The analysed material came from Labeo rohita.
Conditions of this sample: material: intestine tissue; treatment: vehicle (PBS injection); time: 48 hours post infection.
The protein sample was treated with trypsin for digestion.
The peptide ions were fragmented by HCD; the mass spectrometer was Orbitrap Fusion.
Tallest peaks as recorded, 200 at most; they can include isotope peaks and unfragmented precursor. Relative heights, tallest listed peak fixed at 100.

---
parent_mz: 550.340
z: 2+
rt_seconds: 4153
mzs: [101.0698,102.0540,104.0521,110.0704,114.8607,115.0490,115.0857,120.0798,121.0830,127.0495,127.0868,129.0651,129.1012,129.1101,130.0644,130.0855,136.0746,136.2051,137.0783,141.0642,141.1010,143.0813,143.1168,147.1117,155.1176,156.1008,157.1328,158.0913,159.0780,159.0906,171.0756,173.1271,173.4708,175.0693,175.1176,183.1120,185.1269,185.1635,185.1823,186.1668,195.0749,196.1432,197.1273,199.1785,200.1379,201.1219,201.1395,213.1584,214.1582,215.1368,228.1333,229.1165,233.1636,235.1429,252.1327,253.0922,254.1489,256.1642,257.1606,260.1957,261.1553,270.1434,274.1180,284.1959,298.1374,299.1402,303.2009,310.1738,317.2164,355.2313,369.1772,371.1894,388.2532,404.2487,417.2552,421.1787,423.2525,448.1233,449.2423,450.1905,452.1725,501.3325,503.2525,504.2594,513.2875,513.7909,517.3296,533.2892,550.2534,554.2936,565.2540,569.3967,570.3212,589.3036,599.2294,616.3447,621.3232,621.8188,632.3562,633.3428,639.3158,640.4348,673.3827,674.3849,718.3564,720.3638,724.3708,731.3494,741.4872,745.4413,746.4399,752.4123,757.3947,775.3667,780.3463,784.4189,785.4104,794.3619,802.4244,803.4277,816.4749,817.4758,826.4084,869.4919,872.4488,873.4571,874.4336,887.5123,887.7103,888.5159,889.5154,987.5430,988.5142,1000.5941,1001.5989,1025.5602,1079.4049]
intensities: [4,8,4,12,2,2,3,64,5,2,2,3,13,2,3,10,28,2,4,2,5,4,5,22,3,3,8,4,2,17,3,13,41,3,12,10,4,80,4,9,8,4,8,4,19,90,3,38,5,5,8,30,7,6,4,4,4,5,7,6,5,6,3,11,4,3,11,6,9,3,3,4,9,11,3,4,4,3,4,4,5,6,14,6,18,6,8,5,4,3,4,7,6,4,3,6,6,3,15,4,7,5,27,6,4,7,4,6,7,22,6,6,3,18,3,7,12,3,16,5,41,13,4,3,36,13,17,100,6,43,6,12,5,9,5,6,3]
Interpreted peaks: 129.10 y1-18; 130.09 y1-17; 147.11 y1; 185.16 a2; 186.17 a2 13C; 213.16 b2; 256.16 int LAA; 284.20 b3; 303.20 y3; 355.23 b4; 371.19 int AALD; 404.25 y4; 517.33 y5; 632.36 y6; 745.44 y7; 746.44 y7 13C; 816.47 y8; 817.48 y8 13C; 869.49 y9-18; 887.51 y9; 888.52 y9 13C; 889.52 y9 13C2; 1000.59 y10; 1001.60 y10 13C
Proposed peptides:
1. VLAALDLTGVK [0.99]
Chemical formula: C50H90N12O15; Explained intensity: 34%; Bond coverage: 9 of 10; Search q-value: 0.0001; From protein: Methionine--tRNA ligase, cytoplasmic (ROHU_018381, A0A498NF02); Protein positions: 15-25; Residues whose order the peaks leave open: G9-V10